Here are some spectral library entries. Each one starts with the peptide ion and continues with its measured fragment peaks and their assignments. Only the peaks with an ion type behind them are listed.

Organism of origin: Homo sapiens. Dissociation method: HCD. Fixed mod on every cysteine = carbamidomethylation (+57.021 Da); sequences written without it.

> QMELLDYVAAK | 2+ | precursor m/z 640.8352
129.103, 37 (y1-H2O)
130.087, 13 (y1-NH3)
136.076, 21 (imm(Y))
147.113, 28 (y1)
218.151, 36 (y2)
232.112, 20 (a2)
242.097, 24 (b2-H2O)
243.080, 36 (b2-NH3)
260.108, 12 (b2)
279.099, 11 (internal-DY)
289.188, 60 (y3)
371.140, 19 (b3-H2O)
372.123, 62 (b3-NH3)
378.167, 13 (internal-DYV)
388.257, 21 (y4)
389.148, 16 (b3)
392.183, 9 (internal-LDY)
449.205, 12 (internal-DYVA)
484.224, 16 (b4-H2O)
485.209, 22 (b4-NH3)
551.321, 36 (y5)
631.829, 100 (prec-H2O(2+))
666.348, 90 (y6)
712.335, 34 (b6-H2O)
779.431, 80 (y7)
875.399, 23 (b7-H2O)
892.518, 38 (y8)
974.469, 14 (b8-H2O)
1021.563, 44 (y9)
Confidence in the match: 99%

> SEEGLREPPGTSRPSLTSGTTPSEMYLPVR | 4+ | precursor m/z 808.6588
136.077, 10 (imm(Y))
157.098, 11 (internal-PS-CO)
167.083, 16 (internal-PS-H2O)
175.120, 30 (y1)
185.093, 32 (internal-PS)
189.088, 9 (a2)
217.084, 12 (b2)
296.126, 18 (internal-PSE-H2O)
314.137, 16 (internal-PSE)
354.215, 22 (y3-NH3)
371.243, 91 (y3)
484.328, 62 (y4)
546.286, 19 (y9(2+))
647.392, 100 (y5)
672.339, 9 (b6)
698.849, 8 (b13(2+))
699.354, 10 (b13(2+) iso1)
773.383, 10 (a7)
778.433, 66 (y6)
801.380, 29 (b7)
889.459, 12 (y7-H2O)
897.961, 8 (b17(2+))
898.462, 12 (b17(2+) iso1)
907.476, 42 (y7)
969.986, 23 (b19(2+))
994.508, 45 (y8)
1011.506, 26 (b20-H2O(2+))
1020.512, 10 (b20(2+))
1062.033, 19 (b21-H2O(2+))
1071.034, 21 (b21(2+))
1073.551, 8 (y9-H2O)
1091.562, 73 (y9)
Confidence in the match: 99%